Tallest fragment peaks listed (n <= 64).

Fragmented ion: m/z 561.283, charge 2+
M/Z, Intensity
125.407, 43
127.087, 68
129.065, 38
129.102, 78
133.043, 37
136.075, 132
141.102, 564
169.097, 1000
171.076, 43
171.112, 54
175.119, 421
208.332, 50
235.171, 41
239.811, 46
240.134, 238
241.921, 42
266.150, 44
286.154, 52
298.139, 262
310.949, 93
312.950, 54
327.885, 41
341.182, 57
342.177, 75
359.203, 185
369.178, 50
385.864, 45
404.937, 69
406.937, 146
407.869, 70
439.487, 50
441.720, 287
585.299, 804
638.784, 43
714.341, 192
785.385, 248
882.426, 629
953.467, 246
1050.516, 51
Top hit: APAPAEPEPSR
Match confidence: 0.99
Intensity explained: 79%; Bond coverage: 8 of 10; From protein: PCI domain-containing protein (PTSG_10905, F2URC3); Measured neutral mass: 1120.551 Da
Peaks accounted for:
141.10 a2
169.10 b2
175.12 y1
240.13 b3
266.15 internal PAP
298.14 internal PAE
342.18 y3-NH3
359.20 y3
369.18 internal APAE
441.72 y8++
585.30 y5
714.34 y6
785.39 y7
882.43 y8
953.47 y9
1050.52 y10

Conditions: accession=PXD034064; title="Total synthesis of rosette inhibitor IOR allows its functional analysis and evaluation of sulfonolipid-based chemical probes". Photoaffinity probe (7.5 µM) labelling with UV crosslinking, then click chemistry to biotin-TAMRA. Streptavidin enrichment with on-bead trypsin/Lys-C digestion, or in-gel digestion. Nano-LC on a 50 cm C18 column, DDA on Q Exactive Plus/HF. Peptides were generated by digestion with trypsin.